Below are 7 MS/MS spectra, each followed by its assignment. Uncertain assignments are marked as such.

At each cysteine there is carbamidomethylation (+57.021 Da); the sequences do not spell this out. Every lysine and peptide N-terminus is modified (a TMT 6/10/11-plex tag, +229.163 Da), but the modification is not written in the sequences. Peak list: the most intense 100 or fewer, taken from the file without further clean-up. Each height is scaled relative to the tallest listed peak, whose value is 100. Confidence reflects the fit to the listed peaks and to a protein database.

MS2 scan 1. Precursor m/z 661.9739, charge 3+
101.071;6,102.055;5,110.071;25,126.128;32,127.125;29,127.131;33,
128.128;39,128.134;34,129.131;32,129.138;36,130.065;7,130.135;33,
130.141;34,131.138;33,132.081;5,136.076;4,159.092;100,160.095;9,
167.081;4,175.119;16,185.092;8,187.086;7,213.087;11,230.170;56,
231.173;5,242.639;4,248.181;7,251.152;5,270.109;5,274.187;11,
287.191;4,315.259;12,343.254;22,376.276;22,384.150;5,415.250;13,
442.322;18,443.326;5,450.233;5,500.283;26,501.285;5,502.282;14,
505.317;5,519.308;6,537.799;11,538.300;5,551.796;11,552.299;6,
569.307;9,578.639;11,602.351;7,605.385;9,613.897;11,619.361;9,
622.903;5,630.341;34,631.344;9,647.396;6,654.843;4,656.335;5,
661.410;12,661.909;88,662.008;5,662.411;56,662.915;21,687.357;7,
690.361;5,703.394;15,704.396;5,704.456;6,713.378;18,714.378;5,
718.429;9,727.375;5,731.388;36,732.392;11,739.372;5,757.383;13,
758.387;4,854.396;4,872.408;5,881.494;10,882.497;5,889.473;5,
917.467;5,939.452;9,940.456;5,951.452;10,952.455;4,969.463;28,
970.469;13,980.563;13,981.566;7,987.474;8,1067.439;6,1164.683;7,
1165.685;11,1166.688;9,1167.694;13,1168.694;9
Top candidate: GQSQTWPDTSS[Phospho]PEVR - 95%; or GQSQTWPDTS[Phospho]SPEVR - 5%
The doubt is over which residue is modified.
Molecular formula: C78[13C]4H128N22[15N]O32P | Precursor mass error: +3.1 ppm | Observed mass: 1982.900 Da | Residues the ladder does not order: P7-S11, P12-E13
Fragment ions, assuming the first:
m/z 175.119: y1
m/z 274.187: y2
m/z 500.283: y4
m/z 1067.439: y9
m/z 287.191: b1
m/z 415.250: b2
m/z 502.282: b3
m/z 630.341: b4
m/z 731.388: b5
m/z 917.467: b6
m/z 569.307: y5-H3PO4
m/z 656.335: y6-H3PO4
m/z 757.383: y7-H3PO4
m/z 872.408: y8-H3PO4
m/z 969.463: y9-H3PO4
m/z 713.378: b5-H2O
m/z 703.394: a5
m/z 889.473: a6
m/z 101.071: imm. Q
m/z 102.055: imm. E
m/z 159.092: imm. W
m/z 230.170: tag ion
m/z 126.128: reporter ion
m/z 127.125: reporter ion
m/z 127.131: reporter ion
m/z 128.128: reporter ion
m/z 128.134: reporter ion
m/z 129.131: reporter ion
m/z 129.138: reporter ion
m/z 130.135: reporter ion
m/z 130.141: reporter ion
m/z 131.138: reporter ion
m/z 160.095: imm. W isotope
m/z 231.173: tag ion isotope
m/z 501.285: y4 isotope
m/z 631.344: b4 isotope
m/z 704.396: a5 isotope
m/z 714.378: b5-H2O isotope
m/z 732.392: b5 isotope
m/z 758.387: y7-H3PO4 isotope
m/z 970.469: y9-H3PO4 isotope

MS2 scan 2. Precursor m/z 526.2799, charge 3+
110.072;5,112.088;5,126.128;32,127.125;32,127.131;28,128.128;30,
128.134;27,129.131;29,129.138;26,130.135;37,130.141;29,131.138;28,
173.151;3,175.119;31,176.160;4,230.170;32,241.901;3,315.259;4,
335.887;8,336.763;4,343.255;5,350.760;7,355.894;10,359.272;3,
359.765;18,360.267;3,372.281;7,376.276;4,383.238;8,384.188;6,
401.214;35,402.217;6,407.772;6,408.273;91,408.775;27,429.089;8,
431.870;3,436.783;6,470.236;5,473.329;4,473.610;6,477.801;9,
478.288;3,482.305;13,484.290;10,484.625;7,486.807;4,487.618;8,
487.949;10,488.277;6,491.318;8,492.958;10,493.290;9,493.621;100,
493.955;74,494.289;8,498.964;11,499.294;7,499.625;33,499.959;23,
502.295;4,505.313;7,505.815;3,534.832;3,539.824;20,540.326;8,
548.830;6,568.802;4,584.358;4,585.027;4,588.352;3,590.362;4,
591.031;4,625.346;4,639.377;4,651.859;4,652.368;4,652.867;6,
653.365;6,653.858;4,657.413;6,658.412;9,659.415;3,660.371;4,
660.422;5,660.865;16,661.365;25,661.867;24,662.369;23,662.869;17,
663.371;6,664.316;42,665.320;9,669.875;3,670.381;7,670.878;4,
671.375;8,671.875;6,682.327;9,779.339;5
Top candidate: LKDAT[Phospho]YDGR - 85%
Molecular formula: C60[13C]8H112N15[15N]2O23P | Precursor mass error: +7.3 ppm | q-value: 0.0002 | Observed mass: 1575.818 Da | Residues the ladder does not order: A4-G8
Fragment ions:
m/z 175.119: y1
m/z 343.255: b1
m/z 350.760: b2 2+
m/z 408.273: b3 2+
m/z 779.339: y7-H3PO4
m/z 568.802: y8-H3PO4 2+
m/z 652.867: b8-H3PO4 2+
m/z 315.259: a1
m/z 493.621: p-H3PO4 3+
m/z 112.088: imm. R-NH3
m/z 230.170: tag ion
m/z 126.128: reporter ion
m/z 127.125: reporter ion
m/z 127.131: reporter ion
m/z 128.128: reporter ion
m/z 128.134: reporter ion
m/z 129.131: reporter ion
m/z 129.138: reporter ion
m/z 130.135: reporter ion
m/z 130.141: reporter ion
m/z 131.138: reporter ion
m/z 408.775: b3 2+ isotope
m/z 493.955: p-H3PO4 3+ isotope
m/z 494.289: p-H3PO4 3+ 2nd isotope
m/z 653.365: b8-H3PO4 2+ isotope

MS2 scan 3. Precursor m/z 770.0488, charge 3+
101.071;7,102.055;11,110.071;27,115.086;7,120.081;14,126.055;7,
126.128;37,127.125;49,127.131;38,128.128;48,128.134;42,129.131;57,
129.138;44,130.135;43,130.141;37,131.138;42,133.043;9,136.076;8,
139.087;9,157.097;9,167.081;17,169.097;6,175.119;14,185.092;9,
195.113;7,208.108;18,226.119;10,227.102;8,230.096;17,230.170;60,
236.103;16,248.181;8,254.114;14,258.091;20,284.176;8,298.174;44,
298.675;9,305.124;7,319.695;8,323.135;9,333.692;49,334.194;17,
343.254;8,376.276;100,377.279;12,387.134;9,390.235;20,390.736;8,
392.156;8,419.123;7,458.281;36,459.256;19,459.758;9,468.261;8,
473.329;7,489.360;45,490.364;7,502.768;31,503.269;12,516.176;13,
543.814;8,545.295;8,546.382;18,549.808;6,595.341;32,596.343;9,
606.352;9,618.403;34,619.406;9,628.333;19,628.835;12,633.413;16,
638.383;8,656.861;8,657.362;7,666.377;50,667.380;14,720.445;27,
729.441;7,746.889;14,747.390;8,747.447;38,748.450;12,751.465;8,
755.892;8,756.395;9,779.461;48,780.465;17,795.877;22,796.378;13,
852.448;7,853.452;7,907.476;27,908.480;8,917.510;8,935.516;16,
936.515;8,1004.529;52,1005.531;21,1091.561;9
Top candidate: LDHALSS[Phospho]PSSPCEEIK - 85%; or LDHALS[Phospho]SPSSPCEEIK - 10%
The doubt is over which residue is modified.
Molecular formula: C90[13C]8H161N22[15N]2O35PS | Precursor mass error: +1.0 ppm | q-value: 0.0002 | Observed mass: 2307.125 Da | Residues the ladder does not order: S6-S9
Fragment ions, assuming the first:
m/z 376.276: y1
m/z 489.360: y2
m/z 618.403: y3
m/z 747.447: y4
m/z 907.476: y5
m/z 1004.529: y6
m/z 502.768: y6 2+
m/z 1091.561: y7
m/z 343.254: b1
m/z 458.281: b2
m/z 595.341: b3
m/z 298.174: b3 2+
m/z 666.377: b4
m/z 333.692: b4 2+
m/z 779.461: b5
m/z 390.235: b5 2+
m/z 729.441: y4-H2O
m/z 935.516: b7-H3PO4
m/z 468.261: b7-H3PO4 2+
m/z 638.383: a4
m/z 751.465: a5
m/z 157.097: internal-PS-CO
m/z 167.081: internal-PS-H2O
m/z 185.092: internal-PS
m/z 230.096: internal-PC-CO
m/z 258.091: internal-PC
m/z 387.134: internal-PCE
m/z 419.123: internal-CEE
m/z 516.176: internal-PCEE
m/z 102.055: imm. E
m/z 110.071: imm. H
m/z 133.043: imm. C(cam)
m/z 230.170: tag ion
m/z 126.128: reporter ion
m/z 127.125: reporter ion
m/z 127.131: reporter ion
m/z 128.128: reporter ion
m/z 128.134: reporter ion
m/z 129.131: reporter ion
m/z 129.138: reporter ion
m/z 130.135: reporter ion
m/z 130.141: reporter ion
m/z 131.138: reporter ion
m/z 298.675: b3 2+ isotope
m/z 334.194: b4 2+ isotope
m/z 377.279: y1 isotope
m/z 390.736: b5 2+ isotope
m/z 490.364: y2 isotope
m/z 503.269: y6 2+ isotope
m/z 596.343: b3 isotope
m/z 619.406: y3 isotope
m/z 667.380: b4 isotope
m/z 748.450: y4 isotope
m/z 780.465: b5 isotope
m/z 908.480: y5 isotope
m/z 936.515: b7-H3PO4 isotope
m/z 1005.531: y6 isotope

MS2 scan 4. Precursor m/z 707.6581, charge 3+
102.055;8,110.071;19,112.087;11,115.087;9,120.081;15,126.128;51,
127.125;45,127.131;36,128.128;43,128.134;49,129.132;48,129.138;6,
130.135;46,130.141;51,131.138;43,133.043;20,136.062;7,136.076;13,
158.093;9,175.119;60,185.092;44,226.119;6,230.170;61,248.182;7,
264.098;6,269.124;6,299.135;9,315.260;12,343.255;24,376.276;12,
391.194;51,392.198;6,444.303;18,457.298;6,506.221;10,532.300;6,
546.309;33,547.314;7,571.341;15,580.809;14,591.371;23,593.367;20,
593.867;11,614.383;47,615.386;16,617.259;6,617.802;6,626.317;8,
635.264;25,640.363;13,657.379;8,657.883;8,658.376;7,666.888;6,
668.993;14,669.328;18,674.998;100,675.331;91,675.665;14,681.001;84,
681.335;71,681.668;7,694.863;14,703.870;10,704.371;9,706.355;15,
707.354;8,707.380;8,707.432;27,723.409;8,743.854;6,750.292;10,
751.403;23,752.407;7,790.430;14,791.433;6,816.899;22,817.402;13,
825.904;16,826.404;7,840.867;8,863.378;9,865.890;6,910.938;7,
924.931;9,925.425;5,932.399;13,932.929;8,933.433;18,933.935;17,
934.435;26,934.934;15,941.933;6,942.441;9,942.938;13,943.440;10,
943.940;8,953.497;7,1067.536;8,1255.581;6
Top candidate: ITFCPSRS[Phospho]LDEDSER - 85%; or ITFCPS[Phospho]RSLDEDSER - 15%
The doubt is over which residue is modified.
Molecular formula: C82[13C]4H139N23[15N]O34PS | Precursor mass error: +3.6 ppm | Observed mass: 2119.952 Da | Residues the ladder does not order: P5-S8, S13-E14
Fragment ions, assuming the first:
m/z 175.119: y1
m/z 391.194: y3
m/z 506.221: y4
m/z 635.264: y5
m/z 750.292: y6
m/z 863.378: y7
m/z 343.255: b1
m/z 444.303: b2
m/z 591.371: b3
m/z 751.403: b4
m/z 743.854: b10 2+
m/z 865.890: b12 2+
m/z 158.093: y1-NH3
m/z 617.259: y5-H2O
m/z 932.399: y8-H3PO4
m/z 840.867: y14-H3PO4 2+
m/z 580.809: b8-H3PO4 2+
m/z 694.863: b10-H3PO4 2+
m/z 816.899: b12-H3PO4 2+
m/z 924.931: b14-H3PO4 2+
m/z 315.260: a1
m/z 723.409: a4
m/z 674.998: p-H3PO4 3+
m/z 102.055: imm. E
m/z 112.087: imm. R-NH3
m/z 120.081: imm. F
m/z 133.043: imm. C(cam)
m/z 230.170: tag ion
m/z 126.128: reporter ion
m/z 127.125: reporter ion
m/z 127.131: reporter ion
m/z 128.128: reporter ion
m/z 128.134: reporter ion
m/z 129.132: reporter ion
m/z 129.138: reporter ion
m/z 130.135: reporter ion
m/z 130.141: reporter ion
m/z 131.138: reporter ion
m/z 392.198: y3 isotope
m/z 675.331: p-H3PO4 3+ isotope
m/z 675.665: p-H3PO4 3+ 2nd isotope
m/z 752.407: b4 isotope
m/z 817.402: b12-H3PO4 2+ isotope
m/z 925.425: b14-H3PO4 2+ isotope

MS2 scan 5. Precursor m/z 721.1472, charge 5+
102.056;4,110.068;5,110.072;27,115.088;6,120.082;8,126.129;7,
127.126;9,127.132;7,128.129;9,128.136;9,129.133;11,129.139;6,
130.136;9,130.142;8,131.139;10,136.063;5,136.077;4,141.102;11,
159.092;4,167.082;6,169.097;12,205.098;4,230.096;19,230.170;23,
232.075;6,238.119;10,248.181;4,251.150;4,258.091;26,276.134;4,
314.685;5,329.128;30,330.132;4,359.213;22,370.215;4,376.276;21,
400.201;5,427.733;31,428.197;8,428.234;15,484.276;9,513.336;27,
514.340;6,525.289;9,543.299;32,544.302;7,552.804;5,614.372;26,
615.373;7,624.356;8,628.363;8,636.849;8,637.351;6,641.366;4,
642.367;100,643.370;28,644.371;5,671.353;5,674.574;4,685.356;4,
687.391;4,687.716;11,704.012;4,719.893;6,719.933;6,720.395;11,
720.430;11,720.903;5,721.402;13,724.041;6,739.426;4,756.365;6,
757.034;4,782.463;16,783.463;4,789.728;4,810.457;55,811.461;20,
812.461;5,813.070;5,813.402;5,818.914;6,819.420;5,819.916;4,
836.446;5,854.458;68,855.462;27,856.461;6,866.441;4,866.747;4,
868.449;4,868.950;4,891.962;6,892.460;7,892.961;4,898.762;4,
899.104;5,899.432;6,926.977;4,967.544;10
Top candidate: EPSVPAPCAVSAAFERS[Phospho]PS[Phospho]PAHLPEDHK - 65%; or EPSVPAPCAVS[Phospho]AAFERSPS[Phospho]PAHLPEDHK - 20%; or EPSVPAPCAVS[Phospho]AAFERS[Phospho]PSPAHLPEDHK - 10%
The doubt is over which residue is modified.
Observed mass: 3600.700 Da
Fragment ions, assuming the first:
m/z 376.276: y1
m/z 513.336: y2
m/z 628.363: y3
m/z 314.685: y3 2+
m/z 854.458: y5
m/z 427.733: y5 2+
m/z 967.544: y6
m/z 484.276: y6 2+
m/z 552.804: y7 2+
m/z 636.849: y9 2+
m/z 359.213: b1
m/z 543.299: b3
m/z 642.367: b4
m/z 739.426: b5
m/z 810.457: b6
m/z 836.446: y5-H2O
m/z 525.289: b3-H2O
m/z 624.356: b4-H2O
m/z 614.372: a4
m/z 782.463: a6
m/z 141.102: internal-PA-CO
m/z 169.097: internal-PA
m/z 230.096: internal-PC-CO
m/z 232.075: internal-CA
m/z 251.150: internal-HL
m/z 258.091: internal-PC
m/z 329.128: internal-APC
m/z 428.197: internal-PCAV
m/z 102.056: imm. E
m/z 110.072: imm. H
m/z 120.082: imm. F
m/z 230.170: tag ion
m/z 126.129: reporter ion
m/z 127.126: reporter ion
m/z 127.132: reporter ion
m/z 128.129: reporter ion
m/z 128.136: reporter ion
m/z 129.133: reporter ion
m/z 129.139: reporter ion
m/z 130.136: reporter ion
m/z 130.142: reporter ion
m/z 131.139: reporter ion
m/z 330.132: internal-APC isotope
m/z 428.234: y5 2+ isotope
m/z 514.340: y2 isotope
m/z 544.302: b3 isotope
m/z 615.373: a4 isotope
m/z 637.351: y9 2+ isotope
m/z 643.370: b4 isotope
m/z 644.371: b4 2nd isotope
m/z 783.463: a6 isotope
m/z 811.461: b6 isotope
m/z 812.461: b6 2nd isotope
m/z 855.462: y5 isotope
m/z 856.461: y5 2nd isotope

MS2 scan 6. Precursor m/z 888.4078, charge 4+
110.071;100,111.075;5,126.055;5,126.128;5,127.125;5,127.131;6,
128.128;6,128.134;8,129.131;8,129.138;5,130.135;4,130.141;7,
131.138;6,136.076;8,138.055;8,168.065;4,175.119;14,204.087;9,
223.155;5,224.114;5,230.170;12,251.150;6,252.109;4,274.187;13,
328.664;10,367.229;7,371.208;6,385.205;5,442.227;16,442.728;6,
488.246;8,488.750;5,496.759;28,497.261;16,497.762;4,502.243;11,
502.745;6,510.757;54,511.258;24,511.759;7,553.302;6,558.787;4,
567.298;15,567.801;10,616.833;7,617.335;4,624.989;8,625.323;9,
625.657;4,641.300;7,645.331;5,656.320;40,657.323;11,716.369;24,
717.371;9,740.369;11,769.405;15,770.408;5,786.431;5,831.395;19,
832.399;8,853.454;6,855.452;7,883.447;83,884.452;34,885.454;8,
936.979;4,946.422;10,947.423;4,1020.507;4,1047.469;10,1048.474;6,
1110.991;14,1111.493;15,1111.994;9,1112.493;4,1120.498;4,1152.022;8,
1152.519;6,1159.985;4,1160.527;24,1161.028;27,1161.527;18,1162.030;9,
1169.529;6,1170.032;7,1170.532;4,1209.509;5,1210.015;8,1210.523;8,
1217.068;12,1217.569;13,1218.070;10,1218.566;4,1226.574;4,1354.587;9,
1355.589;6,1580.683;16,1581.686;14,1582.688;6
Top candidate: HSSDINHLVTQGRES[Phospho]PEGSYTDDANQEVR - 98%
Molecular formula: C140[13C]4H226N44[15N]O58P | Precursor mass error: +1.7 ppm | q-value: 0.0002 | Observed mass: 3549.602 Da | Residues the ladder does not order: S2-D4, T10-S15, P16-E17, G18-Y20, N25-E27
Fragment ions:
m/z 175.119: y1
m/z 274.187: y2
m/z 645.331: y5
m/z 716.369: y6
m/z 831.395: y7
m/z 946.422: y8
m/z 1047.469: y9
m/z 1354.587: y12
m/z 1580.683: y14
m/z 1159.985: y20 2+
m/z 1209.509: y21 2+
m/z 367.229: b1
m/z 656.320: b4
m/z 328.664: b4 2+
m/z 769.405: b5
m/z 385.205: b5 2+
m/z 883.447: b6
m/z 442.227: b6 2+
m/z 1020.507: b7
m/z 510.757: b7 2+
m/z 567.298: b8 2+
m/z 616.833: b9 2+
m/z 1110.991: y20-H3PO4 2+
m/z 1160.527: y21-H3PO4 2+
m/z 1217.068: y22-H3PO4 2+
m/z 502.243: b7-NH3 2+
m/z 558.787: b8-NH3 2+
m/z 936.979: b15-H3PO4 2+
m/z 855.452: a6
m/z 223.155: internal-HL-CO
m/z 224.114: internal-NH-CO
m/z 251.150: internal-HL
m/z 252.109: internal-NH
m/z 110.071: imm. H
m/z 136.076: imm. Y
m/z 230.170: tag ion
m/z 126.128: reporter ion
m/z 127.125: reporter ion
m/z 127.131: reporter ion
m/z 128.128: reporter ion
m/z 128.134: reporter ion
m/z 129.131: reporter ion
m/z 129.138: reporter ion
m/z 130.135: reporter ion
m/z 130.141: reporter ion
m/z 131.138: reporter ion
m/z 111.075: imm. H isotope
m/z 442.728: b6 2+ isotope
m/z 502.745: b7-NH3 2+ isotope
m/z 511.258: b7 2+ isotope
m/z 511.759: b7 2+ 2nd isotope
m/z 567.801: b8 2+ isotope
m/z 617.335: b9 2+ isotope
m/z 657.323: b4 isotope
m/z 717.371: y6 isotope
m/z 770.408: b5 isotope
m/z 832.399: y7 isotope
m/z 884.452: b6 isotope
m/z 885.454: b6 2nd isotope
m/z 947.423: y8 isotope
m/z 1048.474: y9 isotope
m/z 1111.493: y20-H3PO4 2+ isotope
m/z 1111.994: y20-H3PO4 2+ 2nd isotope
m/z 1112.493: y20-H3PO4 2+ 3rd isotope
m/z 1161.028: y21-H3PO4 2+ isotope
m/z 1161.527: y21-H3PO4 2+ 2nd isotope
m/z 1162.030: y21-H3PO4 2+ 3rd isotope
m/z 1210.015: y21 2+ isotope
m/z 1210.523: y21 2+ 2nd isotope
m/z 1217.569: y22-H3PO4 2+ isotope
m/z 1218.070: y22-H3PO4 2+ 2nd isotope
m/z 1218.566: y22-H3PO4 2+ 3rd isotope
m/z 1355.589: y12 isotope
m/z 1581.686: y14 isotope
m/z 1582.688: y14 2nd isotope

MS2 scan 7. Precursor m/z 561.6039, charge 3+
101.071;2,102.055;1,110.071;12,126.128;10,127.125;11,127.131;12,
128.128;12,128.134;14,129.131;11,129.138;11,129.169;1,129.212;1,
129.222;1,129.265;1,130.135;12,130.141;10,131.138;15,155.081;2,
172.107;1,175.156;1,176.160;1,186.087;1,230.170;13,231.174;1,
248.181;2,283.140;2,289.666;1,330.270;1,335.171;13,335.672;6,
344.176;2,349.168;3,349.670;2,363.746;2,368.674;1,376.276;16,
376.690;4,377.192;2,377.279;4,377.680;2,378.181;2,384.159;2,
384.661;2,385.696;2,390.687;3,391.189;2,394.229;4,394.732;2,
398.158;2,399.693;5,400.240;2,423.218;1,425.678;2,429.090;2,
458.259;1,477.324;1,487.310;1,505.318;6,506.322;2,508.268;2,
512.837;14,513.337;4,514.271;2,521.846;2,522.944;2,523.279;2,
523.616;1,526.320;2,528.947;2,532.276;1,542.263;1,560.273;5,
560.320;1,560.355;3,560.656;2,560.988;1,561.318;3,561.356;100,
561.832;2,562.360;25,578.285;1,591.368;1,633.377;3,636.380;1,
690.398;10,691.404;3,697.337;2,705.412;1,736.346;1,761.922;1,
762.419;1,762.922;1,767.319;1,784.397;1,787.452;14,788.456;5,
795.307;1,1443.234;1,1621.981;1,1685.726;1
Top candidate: T[Phospho]SCHTPGQEK - 50%; or TS[Phospho]CHTPGQEK - 50%
The doubt is over which residue is modified.
Observed mass: 1681.790 Da
Fragment ions, assuming the first:
m/z 376.276: y1
m/z 505.318: y2
m/z 633.377: y3
m/z 690.398: y4
m/z 787.452: y5
m/z 394.229: y5 2+
m/z 795.307: b4
m/z 398.158: b4 2+
m/z 487.310: y2-H2O
m/z 400.240: b2-H3PO4
m/z 349.168: b4-H3PO4 2+
m/z 399.693: b5-H3PO4 2+
m/z 528.947: p-H3PO4 3+
m/z 155.081: internal-PG
m/z 186.087: internal-GQ
m/z 283.140: internal-PGQ
m/z 101.071: imm. Q
m/z 102.055: imm. E
m/z 110.071: imm. H
m/z 230.170: tag ion
m/z 126.128: reporter ion
m/z 127.125: reporter ion
m/z 127.131: reporter ion
m/z 128.128: reporter ion
m/z 128.134: reporter ion
m/z 129.131: reporter ion
m/z 129.138: reporter ion
m/z 130.135: reporter ion
m/z 130.141: reporter ion
m/z 131.138: reporter ion
m/z 231.174: tag ion isotope
m/z 349.670: b4-H3PO4 2+ isotope
m/z 377.279: y1 isotope
m/z 394.732: y5 2+ isotope
m/z 506.322: y2 isotope
m/z 691.404: y4 isotope
m/z 788.456: y5 isotope

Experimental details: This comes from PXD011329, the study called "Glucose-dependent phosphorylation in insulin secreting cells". The analysed material came from Rattus norvegicus. The digesting enzyme was trypsin. Tandem mass spectra were obtained on LTQ Orbitrap Elite.